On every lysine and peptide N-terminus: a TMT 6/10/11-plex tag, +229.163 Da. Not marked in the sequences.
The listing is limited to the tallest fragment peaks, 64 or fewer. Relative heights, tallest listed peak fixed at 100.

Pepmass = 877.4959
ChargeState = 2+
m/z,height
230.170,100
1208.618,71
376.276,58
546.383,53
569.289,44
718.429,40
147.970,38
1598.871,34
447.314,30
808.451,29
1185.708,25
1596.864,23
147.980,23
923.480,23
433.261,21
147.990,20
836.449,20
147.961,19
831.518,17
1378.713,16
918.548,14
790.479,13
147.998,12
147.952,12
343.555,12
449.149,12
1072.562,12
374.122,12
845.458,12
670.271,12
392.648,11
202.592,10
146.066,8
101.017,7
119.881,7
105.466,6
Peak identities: tag ion (230.170) | b10+ (1208.618) | y1+ (376.276) | y3+ (546.383) | b3+ (569.289) | y5+ (718.429) | y2+ (447.314) | a6+ (808.451) | y10+ (1185.708) | b7+ (923.480) | b6+ (836.449) | y6+ (831.518) | b12+ (1378.713) | y7+ (918.548)
Sequence: GEH[+15.9949]PGLSIGDVAK, probability 0.70
Measured neutral mass: 1752.977 Da

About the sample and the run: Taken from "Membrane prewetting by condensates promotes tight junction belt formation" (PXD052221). The biological source of the sample is Canis lupus familiaris. Sample conditions: strain: MDCK-II. Enzyme: trypsin. For these measurements the instrument was Orbitrap Fusion Lumos.